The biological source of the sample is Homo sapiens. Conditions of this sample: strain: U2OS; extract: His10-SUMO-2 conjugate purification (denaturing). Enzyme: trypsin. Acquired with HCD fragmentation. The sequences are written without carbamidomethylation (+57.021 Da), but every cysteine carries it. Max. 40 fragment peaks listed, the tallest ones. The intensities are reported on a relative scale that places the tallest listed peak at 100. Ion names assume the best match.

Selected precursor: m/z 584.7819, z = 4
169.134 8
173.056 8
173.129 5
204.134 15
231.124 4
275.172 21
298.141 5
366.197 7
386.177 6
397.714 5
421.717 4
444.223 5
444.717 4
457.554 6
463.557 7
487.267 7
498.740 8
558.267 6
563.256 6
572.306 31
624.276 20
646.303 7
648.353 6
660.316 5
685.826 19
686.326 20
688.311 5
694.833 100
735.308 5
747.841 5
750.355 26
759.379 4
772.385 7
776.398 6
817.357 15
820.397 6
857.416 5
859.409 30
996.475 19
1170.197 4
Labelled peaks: b1+ at 173.056, y2+ at 204.134, y3+ at 275.172, int AEP at 298.141, y14+++ at 463.557, y10++ at 498.740, b10-NH3++ at 558.267, y6+ at 572.306, b5+ at 624.276, y13++ at 646.303, y19+++ at 660.316, y14-H2O++ at 685.826, y14-NH3++ at 686.326, y14++ at 694.833, y15-NH3++ at 750.355, y8+ at 772.385, b7+ at 820.397, y9+ at 859.409, y10+ at 996.475
First choice: (+43.01)-EGKHEPVQPSAHHSAEPAEAGK
Reliability: confident, 99%
Competing matches: none close
Mods: carbamylation on the N-terminus
Molecular formula: C98H150N32O35
Explained intensity: 74%
Bond coverage: 12 of 21
Protein: Methyl-CpG-binding protein 2 (MECP2, P51608)
Protein positions: 40-61
Stretches of unproven order: G2-K3, H4-E5, P6-V7, S10-H12, A15-E16, P17-E19, G21-K22